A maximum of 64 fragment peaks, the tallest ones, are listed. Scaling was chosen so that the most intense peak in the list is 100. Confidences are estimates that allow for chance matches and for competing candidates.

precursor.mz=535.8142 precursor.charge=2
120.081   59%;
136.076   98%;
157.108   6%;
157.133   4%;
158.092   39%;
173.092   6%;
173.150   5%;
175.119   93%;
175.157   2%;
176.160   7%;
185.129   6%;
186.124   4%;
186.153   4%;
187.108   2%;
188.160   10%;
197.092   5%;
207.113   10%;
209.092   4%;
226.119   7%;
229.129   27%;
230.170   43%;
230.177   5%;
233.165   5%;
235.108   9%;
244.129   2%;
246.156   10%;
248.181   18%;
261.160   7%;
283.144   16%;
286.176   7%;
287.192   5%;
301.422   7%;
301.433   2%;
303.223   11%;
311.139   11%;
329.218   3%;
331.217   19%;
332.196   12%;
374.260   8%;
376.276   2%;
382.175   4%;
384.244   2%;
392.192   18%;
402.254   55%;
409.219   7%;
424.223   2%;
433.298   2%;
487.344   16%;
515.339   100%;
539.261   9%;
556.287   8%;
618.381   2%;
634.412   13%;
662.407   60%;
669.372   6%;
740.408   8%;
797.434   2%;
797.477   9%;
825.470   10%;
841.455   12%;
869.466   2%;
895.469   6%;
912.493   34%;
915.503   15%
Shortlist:
  (tmt)-TALFYAR, probability 0.99
Theoretical neutral mass: 1069.6123 Da; From protein: Arf-GAP with GTPase, ANK repeat and PH domain-containing protein 2 (Agap2, Q3UHD9); Location: 1120-1126; Observed mass: 1069.614 Da
Ion assignments:
immonium F: 120.081
immonium Y: 136.076
y1-H2O: 157.108
int. AL-CO: 157.133
y1-NH3: 158.092
y1: 175.119
int. AL: 185.129
int. YA-CO: 207.113
y2-NH3: 229.129
whole tag: 230.170
int. LF-CO: 233.165
int. YA: 235.108
y2: 246.156
int. LF: 261.160
int. FY-CO: 283.144
a1: 303.223
int. FY: 311.139
b1: 331.217
int. ALF: 332.196
a2: 374.260
int. FYA: 382.175
b2-H2O: 384.244
y3-NH3: 392.192
b2: 402.254
y3: 409.219
int. LFY: 424.223
a3: 487.344
b3: 515.339
y4-NH3: 539.261
y4: 556.287
a4: 634.412
b4: 662.407
y5: 669.372
y6: 740.408
a5: 797.477
b5: 825.470

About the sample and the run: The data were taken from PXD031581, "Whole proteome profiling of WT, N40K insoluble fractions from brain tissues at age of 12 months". Sample origin: Mus musculus. Sample details: run type: fraction series; material: hippocampus; time: 12 months of age; extract: RIPA-insoluble fraction (8 M urea, 2% SDS); tmt mix: wild type and N40K transgenic; fraction: 28. Digestion protease: trypsin. The mass spectrometer used was Q Exactive HF, with HCD as the fragmentation method.